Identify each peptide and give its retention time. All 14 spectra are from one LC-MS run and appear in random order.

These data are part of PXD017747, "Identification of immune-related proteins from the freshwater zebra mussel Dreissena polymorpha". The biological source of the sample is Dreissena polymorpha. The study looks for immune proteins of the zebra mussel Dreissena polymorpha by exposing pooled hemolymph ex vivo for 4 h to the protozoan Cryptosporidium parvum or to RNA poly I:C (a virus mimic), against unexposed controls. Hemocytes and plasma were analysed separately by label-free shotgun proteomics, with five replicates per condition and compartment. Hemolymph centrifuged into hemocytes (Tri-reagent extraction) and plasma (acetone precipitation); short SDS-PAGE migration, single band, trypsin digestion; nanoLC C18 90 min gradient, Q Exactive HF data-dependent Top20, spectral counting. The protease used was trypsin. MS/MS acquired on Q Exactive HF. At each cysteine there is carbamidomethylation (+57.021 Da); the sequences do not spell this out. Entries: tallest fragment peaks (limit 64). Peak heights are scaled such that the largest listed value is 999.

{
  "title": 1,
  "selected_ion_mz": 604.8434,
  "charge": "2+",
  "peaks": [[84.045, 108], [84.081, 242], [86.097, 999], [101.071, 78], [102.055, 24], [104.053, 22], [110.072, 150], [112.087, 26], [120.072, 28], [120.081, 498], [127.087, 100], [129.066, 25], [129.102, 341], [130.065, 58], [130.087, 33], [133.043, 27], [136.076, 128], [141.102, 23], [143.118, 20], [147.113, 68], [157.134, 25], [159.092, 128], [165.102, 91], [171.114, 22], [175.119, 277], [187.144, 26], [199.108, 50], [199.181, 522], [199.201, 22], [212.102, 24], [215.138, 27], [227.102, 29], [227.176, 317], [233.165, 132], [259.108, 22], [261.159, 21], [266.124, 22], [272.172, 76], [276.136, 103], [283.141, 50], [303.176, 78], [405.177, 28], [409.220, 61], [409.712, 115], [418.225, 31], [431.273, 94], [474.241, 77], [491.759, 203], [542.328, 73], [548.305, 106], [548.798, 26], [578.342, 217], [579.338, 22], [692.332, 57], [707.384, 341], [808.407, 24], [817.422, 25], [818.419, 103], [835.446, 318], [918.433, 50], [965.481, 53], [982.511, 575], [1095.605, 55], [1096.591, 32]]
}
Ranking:
* ILFQEFKQR - very strong
Peak labels: 84.05 [E-H2O immonium], 84.08 [K-NH3 immonium], 86.10 [L/I immonium], 101.07 [Q immonium], 102.06 [E immonium], 112.09 [R-NH3 immonium], 120.08 [F immonium], 175.12 [y1], 199.18 [a2], 227.18 [b2], 233.17 [internal LF-CO], 261.16 [internal LF], 276.14 [internal FQ], 303.18 [y2], 405.18 [internal FQE], 409.22 [y6-H2O^2], 409.71 [y6-NH3^2], 418.23 [y6^2], 431.27 [y3], 491.76 [y7^2], 548.31 [y8^2], 578.34 [y4], 707.38 [y5], 818.42 [y6-NH3], 835.45 [y6], 965.48 [y7-NH3], 982.51 [y7], 1095.61 [y8]
Elution time: 46.5 minutes

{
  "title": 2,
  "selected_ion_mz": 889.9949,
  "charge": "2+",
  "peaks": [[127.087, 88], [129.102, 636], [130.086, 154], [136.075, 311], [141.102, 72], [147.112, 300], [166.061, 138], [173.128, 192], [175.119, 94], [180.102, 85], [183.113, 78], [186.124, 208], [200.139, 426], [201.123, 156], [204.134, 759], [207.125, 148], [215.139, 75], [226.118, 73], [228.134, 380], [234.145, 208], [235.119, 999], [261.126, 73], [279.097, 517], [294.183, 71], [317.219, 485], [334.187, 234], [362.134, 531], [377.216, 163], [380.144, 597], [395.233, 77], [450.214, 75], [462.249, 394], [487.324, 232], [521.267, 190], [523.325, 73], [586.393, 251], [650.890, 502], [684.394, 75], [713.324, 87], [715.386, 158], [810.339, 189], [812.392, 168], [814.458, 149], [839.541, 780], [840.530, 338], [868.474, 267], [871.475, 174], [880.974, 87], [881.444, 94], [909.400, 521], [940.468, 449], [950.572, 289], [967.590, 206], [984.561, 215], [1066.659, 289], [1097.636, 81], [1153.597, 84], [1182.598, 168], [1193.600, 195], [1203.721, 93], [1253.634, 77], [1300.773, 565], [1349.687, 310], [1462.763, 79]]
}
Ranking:
* YDTVPHVQPGVVGILGK - very strong
Peak labels: 129.10 [y1-H2O], 130.09 [y1-NH3], 136.08 [Y immonium], 147.11 [y1], 173.13 [internal TV-CO], 183.11 [internal TV-H2O], 186.12 [y2-H2O], 200.14 [internal VQ-CO], 201.12 [internal TV], 204.13 [y2], 207.13 [internal PH-CO], 226.12 [internal QP], 228.13 [internal VQ], 235.12 [internal PH], 279.10 [b2], 317.22 [y3], 334.19 [internal VPH], 362.13 [b3-H2O], 380.14 [b3], 462.25 [internal PHVQ], 487.32 [y5], 523.33 [internal PGVVGI], 586.39 [y6], 650.89 [y13^2], 713.32 [b6], 812.39 [b7], 839.54 [y9], 950.57 [y10-NH3], 967.59 [y10], 1066.66 [y11], 1193.60 [b11], 1203.72 [y12], 1300.77 [y13], 1349.69 [b13], 1462.76 [b14]
Further peaks fit a co-eluting peptide: GVHCNGAGGVPPVTLAEITFDAGSSKK (3+), giving 909.40 [b10], 940.47 [y9], 1182.60 [y11], 1253.63 [y12]
Elution time: 62.8 minutes

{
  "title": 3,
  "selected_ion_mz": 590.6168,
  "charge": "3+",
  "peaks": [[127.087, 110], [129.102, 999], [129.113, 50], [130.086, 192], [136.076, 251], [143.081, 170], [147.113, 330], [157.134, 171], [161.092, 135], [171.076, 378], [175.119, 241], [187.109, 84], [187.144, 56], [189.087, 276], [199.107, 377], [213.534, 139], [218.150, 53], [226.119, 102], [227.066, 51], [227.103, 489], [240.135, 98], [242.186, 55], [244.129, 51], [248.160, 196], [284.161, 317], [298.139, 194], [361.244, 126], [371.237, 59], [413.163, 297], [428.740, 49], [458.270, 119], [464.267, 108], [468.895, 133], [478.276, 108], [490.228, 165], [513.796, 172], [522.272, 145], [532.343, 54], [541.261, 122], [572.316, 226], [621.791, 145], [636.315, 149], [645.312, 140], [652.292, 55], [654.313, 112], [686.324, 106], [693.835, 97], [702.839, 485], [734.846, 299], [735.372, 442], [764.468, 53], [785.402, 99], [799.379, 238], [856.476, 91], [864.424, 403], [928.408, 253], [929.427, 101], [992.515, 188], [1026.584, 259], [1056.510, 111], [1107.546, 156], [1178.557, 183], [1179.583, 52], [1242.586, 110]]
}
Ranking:
* STLPEADKEYNSIM(ox)R - very strong
Peak labels: 129.11 [R immonium], 136.08 [Y immonium], 161.09 [a2], 171.08 [b2-H2O], 175.12 [y1], 189.09 [b2], 284.16 [b3-H2O], 298.14 [internal PEA], 458.27 [y4-CH4SO], 490.23 [y12^3], 522.27 [y4], 541.26 [internal PEADK], 572.32 [y5-CH4SO], 621.79 [y10^2], 636.32 [y5], 654.31 [y11-CH4SO^2], 686.32 [y11^2], 702.84 [y12-CH4SO^2], 734.85 [y12^2], 799.38 [y6], 864.42 [y7-CH4SO], 928.41 [y7], 992.52 [y8-CH4SO], 1056.51 [y8], 1107.55 [y9-CH4SO], 1242.59 [y10]
Elution time: 39.3 minutes

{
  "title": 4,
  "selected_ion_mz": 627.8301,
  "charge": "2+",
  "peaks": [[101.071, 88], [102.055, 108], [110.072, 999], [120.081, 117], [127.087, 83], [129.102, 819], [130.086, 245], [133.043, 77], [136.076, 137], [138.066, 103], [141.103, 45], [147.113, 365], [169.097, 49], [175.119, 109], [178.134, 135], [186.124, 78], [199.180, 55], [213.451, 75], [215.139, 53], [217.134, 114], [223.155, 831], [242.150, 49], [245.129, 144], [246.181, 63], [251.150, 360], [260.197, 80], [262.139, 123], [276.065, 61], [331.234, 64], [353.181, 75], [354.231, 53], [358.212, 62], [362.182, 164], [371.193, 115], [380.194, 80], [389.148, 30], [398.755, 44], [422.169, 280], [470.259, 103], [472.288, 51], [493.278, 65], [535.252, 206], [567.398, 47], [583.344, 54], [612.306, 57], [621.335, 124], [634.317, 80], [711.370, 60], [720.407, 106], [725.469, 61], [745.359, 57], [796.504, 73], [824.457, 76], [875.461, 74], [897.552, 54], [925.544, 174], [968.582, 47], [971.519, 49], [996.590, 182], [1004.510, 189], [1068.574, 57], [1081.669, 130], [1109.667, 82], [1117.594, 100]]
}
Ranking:
* HIEIQVLCDK - very strong
Peak labels: 101.07 [Q immonium], 102.06 [E immonium], 110.07 [H immonium], 129.10 [y1-H2O], 130.09 [y1-NH3], 133.04 [C(cam) immonium], 147.11 [y1], 223.16 [a2], 242.15 [internal IQ], 251.15 [b2], 262.14 [y2], 276.07 [internal CD], 353.18 [internal EIQ-H2O], 362.18 [b3-H2O], 371.19 [internal EIQ], 380.19 [b3], 389.15 [internal LCD], 422.17 [y3], 470.26 [internal EIQV], 493.28 [b4], 535.25 [y4], 621.34 [b5], 634.32 [y5], 720.41 [b6], 745.36 [y6-NH3], 875.46 [y7], 1004.51 [y8], 1117.59 [y9]
Elution time: 45.0 minutes

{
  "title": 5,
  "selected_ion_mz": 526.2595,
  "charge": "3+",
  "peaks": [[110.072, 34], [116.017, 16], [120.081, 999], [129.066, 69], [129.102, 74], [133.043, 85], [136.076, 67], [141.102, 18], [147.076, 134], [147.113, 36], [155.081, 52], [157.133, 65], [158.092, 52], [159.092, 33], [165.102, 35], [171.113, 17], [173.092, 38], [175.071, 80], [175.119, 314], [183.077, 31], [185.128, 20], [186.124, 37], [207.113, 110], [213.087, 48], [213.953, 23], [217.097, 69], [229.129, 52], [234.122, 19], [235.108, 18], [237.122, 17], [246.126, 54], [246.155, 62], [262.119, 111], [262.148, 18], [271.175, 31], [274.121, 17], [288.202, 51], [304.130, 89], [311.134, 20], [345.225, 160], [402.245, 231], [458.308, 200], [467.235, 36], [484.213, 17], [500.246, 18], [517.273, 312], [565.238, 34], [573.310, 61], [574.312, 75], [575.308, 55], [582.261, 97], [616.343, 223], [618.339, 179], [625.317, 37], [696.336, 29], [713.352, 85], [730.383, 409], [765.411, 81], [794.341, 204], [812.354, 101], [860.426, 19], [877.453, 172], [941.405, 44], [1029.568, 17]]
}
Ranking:
* EAQRDPDFCIVAR - strong
Peak labels: 120.08 [F immonium], 133.04 [C(cam) immonium], 158.09 [y1-NH3], 171.11 [internal VA], 173.09 [a2], 175.12 [y1], 183.08 [b2-H2O], 213.09 [internal DP], 229.13 [y2-NH3], 234.12 [b4-H2O^2], 246.13 [internal CI-CO], 246.16 [y2], 274.12 [internal CI], 311.13 [b3-H2O], 345.23 [y3], 458.31 [y4], 467.24 [b4-H2O], 484.21 [internal RDPD], 582.26 [b5-H2O], 618.34 [y5], 765.41 [y6], 794.34 [b7-H2O], 812.35 [b7], 941.41 [b8-H2O]
Elution time: 43.3 minutes

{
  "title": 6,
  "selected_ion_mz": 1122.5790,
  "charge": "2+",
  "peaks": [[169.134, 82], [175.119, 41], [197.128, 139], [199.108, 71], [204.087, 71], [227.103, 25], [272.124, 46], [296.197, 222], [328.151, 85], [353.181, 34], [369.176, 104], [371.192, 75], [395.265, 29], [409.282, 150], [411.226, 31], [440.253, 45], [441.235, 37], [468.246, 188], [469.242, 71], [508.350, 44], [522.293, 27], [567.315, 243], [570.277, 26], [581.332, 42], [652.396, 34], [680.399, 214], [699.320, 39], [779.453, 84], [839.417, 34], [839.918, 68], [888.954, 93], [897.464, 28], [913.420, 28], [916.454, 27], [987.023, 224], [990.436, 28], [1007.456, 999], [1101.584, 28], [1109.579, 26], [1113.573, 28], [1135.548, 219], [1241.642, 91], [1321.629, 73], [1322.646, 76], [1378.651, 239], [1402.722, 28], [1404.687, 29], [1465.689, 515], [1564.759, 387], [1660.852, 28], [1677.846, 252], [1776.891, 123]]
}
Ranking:
* VGDPVVIVSGWKPGSGSTNTMR - very strong
Peak labels: 169.13 [internal PV-CO], 175.12 [y1], 197.13 [internal PV], 272.12 [b3], 296.20 [internal PVV], 369.18 [b4], 409.28 [internal PVVI], 411.23 [internal DPVV], 468.25 [b5], 508.35 [internal PVVIV], 567.32 [b6], 680.40 [b7], 779.45 [b8], 839.42 [y16^2], 839.92 [y16^2 13C], 888.95 [y17^2], 987.02 [y19^2], 990.44 [y10-NH3], 1007.46 [y10], 1109.58 [b11], 1113.57 [parent-H2O^2], 1135.55 [y11], 1321.63 [y12], 1378.65 [y13], 1465.69 [y14], 1564.76 [y15], 1677.85 [y16], 1776.89 [y17]
Elution time: 60.8 minutes

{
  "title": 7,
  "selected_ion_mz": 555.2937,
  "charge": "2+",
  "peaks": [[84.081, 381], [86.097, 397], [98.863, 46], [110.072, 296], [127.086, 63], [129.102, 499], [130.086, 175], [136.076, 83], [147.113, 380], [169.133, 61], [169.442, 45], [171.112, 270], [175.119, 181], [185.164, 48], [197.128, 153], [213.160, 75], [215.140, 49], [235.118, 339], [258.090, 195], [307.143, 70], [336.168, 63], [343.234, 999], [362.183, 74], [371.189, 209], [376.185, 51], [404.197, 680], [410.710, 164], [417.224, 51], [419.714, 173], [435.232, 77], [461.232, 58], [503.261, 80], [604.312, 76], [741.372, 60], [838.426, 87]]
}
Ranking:
* IGTPHTVPCK - very strong
Peak labels: 84.08 [K-NH3 immonium], 86.10 [L/I immonium], 110.07 [H immonium], 129.10 [y1-H2O], 130.09 [y1-NH3], 147.11 [y1], 169.13 [internal VP-CO], 171.11 [b2], 197.13 [internal VP], 235.12 [internal PH], 258.09 [internal PC], 307.14 [y2], 336.17 [internal TPH], 362.18 [y6-H2O^2], 371.19 [y6^2], 404.20 [y3], 410.71 [y7-H2O^2], 419.71 [y7^2], 435.23 [internal PHTV], 461.23 [y8-H2O^2], 503.26 [y4], 604.31 [y5], 741.37 [y6], 838.43 [y7]
Elution time: 20.0 minutes

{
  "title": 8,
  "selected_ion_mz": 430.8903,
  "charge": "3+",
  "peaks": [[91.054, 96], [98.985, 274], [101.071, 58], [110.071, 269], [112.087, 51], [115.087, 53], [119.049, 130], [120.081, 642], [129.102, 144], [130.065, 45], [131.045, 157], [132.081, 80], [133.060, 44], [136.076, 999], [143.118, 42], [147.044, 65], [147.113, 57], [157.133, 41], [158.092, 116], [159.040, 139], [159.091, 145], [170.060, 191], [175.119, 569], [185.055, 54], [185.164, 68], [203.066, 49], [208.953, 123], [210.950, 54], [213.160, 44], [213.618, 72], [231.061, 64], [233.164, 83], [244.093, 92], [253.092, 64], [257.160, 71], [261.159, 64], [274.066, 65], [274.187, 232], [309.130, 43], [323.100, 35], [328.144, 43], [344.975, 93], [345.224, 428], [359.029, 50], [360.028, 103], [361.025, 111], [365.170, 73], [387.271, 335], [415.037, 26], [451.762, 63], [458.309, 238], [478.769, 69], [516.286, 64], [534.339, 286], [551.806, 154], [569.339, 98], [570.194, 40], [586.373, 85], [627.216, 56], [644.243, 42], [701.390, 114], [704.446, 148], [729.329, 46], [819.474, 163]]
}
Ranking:
* YGNHDGLFLVR - very strong
Peak labels: 110.07 [H immonium], 112.09 [R-NH3 immonium], 120.08 [F immonium], 136.08 [Y immonium], 158.09 [y1-NH3], 175.12 [y1], 185.16 [internal LV-CO], 213.16 [internal LV], 233.16 [internal LF-CO], 253.09 [internal HD], 257.16 [y2-NH3], 261.16 [internal LF], 274.19 [y2], 309.13 [internal GNH], 387.27 [y3], 478.77 [y8^2], 534.34 [y4], 570.19 [b5-NH3], 627.22 [b6-NH3], 644.24 [b6], 704.45 [y6], 819.47 [y7]
Elution time: 50.5 minutes

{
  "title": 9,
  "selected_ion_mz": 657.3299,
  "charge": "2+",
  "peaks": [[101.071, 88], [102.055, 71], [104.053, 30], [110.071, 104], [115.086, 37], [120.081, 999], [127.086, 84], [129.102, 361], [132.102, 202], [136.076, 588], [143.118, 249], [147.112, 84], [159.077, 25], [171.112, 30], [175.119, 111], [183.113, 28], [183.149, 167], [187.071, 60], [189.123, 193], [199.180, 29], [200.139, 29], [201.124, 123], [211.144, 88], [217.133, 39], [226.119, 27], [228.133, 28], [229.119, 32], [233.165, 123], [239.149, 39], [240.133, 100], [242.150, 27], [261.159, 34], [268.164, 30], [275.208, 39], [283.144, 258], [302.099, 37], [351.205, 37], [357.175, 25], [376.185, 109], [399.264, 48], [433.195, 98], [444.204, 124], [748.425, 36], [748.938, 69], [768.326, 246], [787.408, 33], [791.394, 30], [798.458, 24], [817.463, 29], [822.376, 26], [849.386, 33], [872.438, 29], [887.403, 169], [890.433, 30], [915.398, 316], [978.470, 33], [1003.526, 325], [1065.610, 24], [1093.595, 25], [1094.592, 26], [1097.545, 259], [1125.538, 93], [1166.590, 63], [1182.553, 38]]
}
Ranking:
* FYGERDFPLGL - very strong
Peak labels: 102.06 [E immonium], 120.08 [F immonium], 132.10 [y1], 136.08 [Y immonium], 159.08 [internal GE-CO], 171.11 [y2-H2O], 183.15 [internal PL-CO], 187.07 [internal GE], 189.12 [y2], 211.14 [internal PL], 268.16 [internal PLG], 283.14 [a2], 399.26 [y4], 768.33 [b6], 817.46 [y7], 887.40 [a7], 915.40 [b7], 1003.53 [y9], 1097.55 [a9], 1125.54 [b9], 1166.59 [y10], 1182.55 [b10]
Elution time: 78.3 minutes

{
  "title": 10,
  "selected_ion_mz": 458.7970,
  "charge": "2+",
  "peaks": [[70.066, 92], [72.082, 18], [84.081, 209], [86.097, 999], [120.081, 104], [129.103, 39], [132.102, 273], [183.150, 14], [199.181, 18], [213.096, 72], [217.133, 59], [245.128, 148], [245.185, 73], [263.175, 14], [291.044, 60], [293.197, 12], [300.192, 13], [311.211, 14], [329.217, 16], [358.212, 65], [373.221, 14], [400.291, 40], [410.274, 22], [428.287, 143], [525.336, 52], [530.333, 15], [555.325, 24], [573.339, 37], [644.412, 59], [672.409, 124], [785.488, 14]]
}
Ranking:
* KSIVPFLI - very strong
Peak labels: 70.07 [P immonium], 72.08 [V immonium], 84.08 [K-NH3 immonium], 86.10 [L/I immonium], 120.08 [F immonium], 132.10 [y1], 217.13 [internal PF-CO], 245.13 [internal PF], 245.19 [y2], 263.18 [b5^2], 300.19 [internal SIV], 311.21 [b3-H2O], 329.22 [b3], 358.21 [internal PFL], 400.29 [a4], 410.27 [b4-H2O], 428.29 [b4], 525.34 [b5], 644.41 [a6], 672.41 [b6], 785.49 [b7]
Elution time: 78.9 minutes

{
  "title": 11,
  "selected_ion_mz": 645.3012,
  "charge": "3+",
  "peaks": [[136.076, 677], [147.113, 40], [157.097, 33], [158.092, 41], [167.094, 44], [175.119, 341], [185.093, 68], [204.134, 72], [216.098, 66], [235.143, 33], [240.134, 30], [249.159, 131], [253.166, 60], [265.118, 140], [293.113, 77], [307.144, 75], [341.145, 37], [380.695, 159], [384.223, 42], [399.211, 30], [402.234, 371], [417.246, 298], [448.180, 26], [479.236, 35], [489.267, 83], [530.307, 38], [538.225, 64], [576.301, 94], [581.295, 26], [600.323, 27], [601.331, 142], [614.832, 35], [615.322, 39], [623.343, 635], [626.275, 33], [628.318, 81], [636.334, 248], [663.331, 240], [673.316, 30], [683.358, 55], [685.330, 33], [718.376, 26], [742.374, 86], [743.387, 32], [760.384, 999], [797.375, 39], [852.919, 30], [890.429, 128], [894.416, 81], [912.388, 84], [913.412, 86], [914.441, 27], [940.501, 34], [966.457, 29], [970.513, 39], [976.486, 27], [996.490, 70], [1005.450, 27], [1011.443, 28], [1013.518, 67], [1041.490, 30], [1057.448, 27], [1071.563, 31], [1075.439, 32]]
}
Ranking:
* YEKEM(ox)TNYVPSSSPTGK - very strong
Peak labels: 136.08 [Y immonium], 147.11 [y1], 157.10 [internal PS-CO], 185.09 [internal PS], 204.13 [y2], 216.10 [internal TN], 265.12 [a2], 293.11 [b2], 380.70 [y8^2], 384.22 [y4-H2O], 402.23 [y4], 448.18 [b7-NH3^2], 489.27 [y5], 538.23 [b8^2], 576.30 [y6], 663.33 [y7], 742.37 [y8-H2O], 760.38 [y8], 1011.44 [b8-CH4SO], 1075.44 [b8]
Elution time: 27.3 minutes

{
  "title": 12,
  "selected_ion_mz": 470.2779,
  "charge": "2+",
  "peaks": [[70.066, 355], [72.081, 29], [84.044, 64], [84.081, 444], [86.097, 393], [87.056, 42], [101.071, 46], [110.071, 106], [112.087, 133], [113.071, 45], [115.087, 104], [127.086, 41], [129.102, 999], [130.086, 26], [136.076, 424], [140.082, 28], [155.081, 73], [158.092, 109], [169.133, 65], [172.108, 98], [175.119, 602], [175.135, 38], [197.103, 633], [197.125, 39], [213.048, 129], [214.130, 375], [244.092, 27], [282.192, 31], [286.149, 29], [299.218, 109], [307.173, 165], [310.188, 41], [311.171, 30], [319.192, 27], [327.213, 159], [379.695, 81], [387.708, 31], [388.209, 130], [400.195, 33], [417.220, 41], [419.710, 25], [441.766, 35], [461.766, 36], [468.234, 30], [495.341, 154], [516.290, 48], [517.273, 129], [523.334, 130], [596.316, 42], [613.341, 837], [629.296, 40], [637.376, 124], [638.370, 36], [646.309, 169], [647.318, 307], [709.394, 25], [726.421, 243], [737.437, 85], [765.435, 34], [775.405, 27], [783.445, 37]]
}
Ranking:
* GRIPVNQR - very strong
Peak labels: 70.07 [P immonium], 72.08 [V immonium], 84.04 [Q-NH3 immonium], 86.10 [L/I immonium], 87.06 [N immonium], 101.07 [Q immonium], 112.09 [R-NH3 immonium], 158.09 [y1-NH3], 175.12 [y1], 197.10 [b2-NH3], 214.13 [b2], 286.15 [y2-NH3], 299.22 [a3], 307.17 [y5^2], 310.19 [b3-NH3], 311.17 [internal PVN], 319.19 [b6^2], 327.21 [b3], 400.20 [y3-NH3], 417.22 [y3], 441.77 [y7^2], 461.77 [parent-NH3^2], 495.34 [a5], 516.29 [y4], 523.33 [b5], 596.32 [y5-NH3], 613.34 [y5], 637.38 [b6], 709.39 [y6-NH3], 726.42 [y6], 737.44 [a7], 765.44 [b7]
Elution time: 14.1 minutes

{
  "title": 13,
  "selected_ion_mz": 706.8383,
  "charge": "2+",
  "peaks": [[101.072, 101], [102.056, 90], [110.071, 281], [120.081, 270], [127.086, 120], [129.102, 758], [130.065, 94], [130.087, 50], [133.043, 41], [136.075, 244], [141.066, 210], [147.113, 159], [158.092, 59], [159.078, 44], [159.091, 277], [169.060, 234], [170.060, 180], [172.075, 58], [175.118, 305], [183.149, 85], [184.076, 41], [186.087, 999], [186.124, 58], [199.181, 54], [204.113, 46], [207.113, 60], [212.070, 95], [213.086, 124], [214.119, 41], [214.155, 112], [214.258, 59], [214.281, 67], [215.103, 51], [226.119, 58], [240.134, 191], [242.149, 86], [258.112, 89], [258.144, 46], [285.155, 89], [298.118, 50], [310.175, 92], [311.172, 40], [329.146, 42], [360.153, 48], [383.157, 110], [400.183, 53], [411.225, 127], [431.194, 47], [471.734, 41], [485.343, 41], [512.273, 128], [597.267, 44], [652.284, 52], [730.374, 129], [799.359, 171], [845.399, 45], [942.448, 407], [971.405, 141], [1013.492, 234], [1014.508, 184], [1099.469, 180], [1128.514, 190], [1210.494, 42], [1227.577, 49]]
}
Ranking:
* ANVDAPDFATTYK - very strong
Peak labels: 120.08 [F immonium], 129.10 [y1-H2O], 130.09 [y1-NH3], 136.08 [Y immonium], 147.11 [y1], 158.09 [a2], 169.06 [b2-NH3], 186.09 [b2], 186.12 [internal NV-CO], 213.09 [internal PD], 214.12 [internal NV], 215.10 [internal VD], 285.16 [b3], 310.18 [y2], 329.15 [internal NVD], 360.15 [internal PDF], 383.16 [b4-NH3], 400.18 [b4], 411.23 [y3], 431.19 [internal APDF], 471.73 [y8^2], 512.27 [y4], 730.37 [y6], 845.40 [y7], 942.45 [y8], 1013.49 [y9], 1128.51 [y10], 1227.58 [y11]
Elution time: 50.1 minutes

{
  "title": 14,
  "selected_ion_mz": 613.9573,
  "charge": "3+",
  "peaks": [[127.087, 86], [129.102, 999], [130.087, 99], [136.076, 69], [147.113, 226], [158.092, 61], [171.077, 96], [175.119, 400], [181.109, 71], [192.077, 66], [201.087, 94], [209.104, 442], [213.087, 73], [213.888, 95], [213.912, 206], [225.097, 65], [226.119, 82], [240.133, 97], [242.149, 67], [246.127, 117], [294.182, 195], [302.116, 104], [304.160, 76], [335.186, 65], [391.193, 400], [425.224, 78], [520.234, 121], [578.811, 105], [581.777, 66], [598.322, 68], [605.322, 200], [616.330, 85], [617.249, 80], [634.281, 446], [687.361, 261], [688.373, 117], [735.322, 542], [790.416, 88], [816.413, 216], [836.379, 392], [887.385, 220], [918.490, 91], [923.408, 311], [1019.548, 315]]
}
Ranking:
* KLDASTAETSTTNESER - very strong
Peak labels: 158.09 [y1-NH3], 175.12 [y1], 201.09 [internal AE], 304.16 [y2], 335.19 [b7-H2O^2], 391.19 [y3], 520.23 [y4], 598.32 [b6-H2O], 616.33 [b6], 617.25 [y5-NH3], 634.28 [y5], 687.36 [b7], 735.32 [y6], 816.41 [b8], 836.38 [y7], 923.41 [y8]
Elution time: 22.1 minutes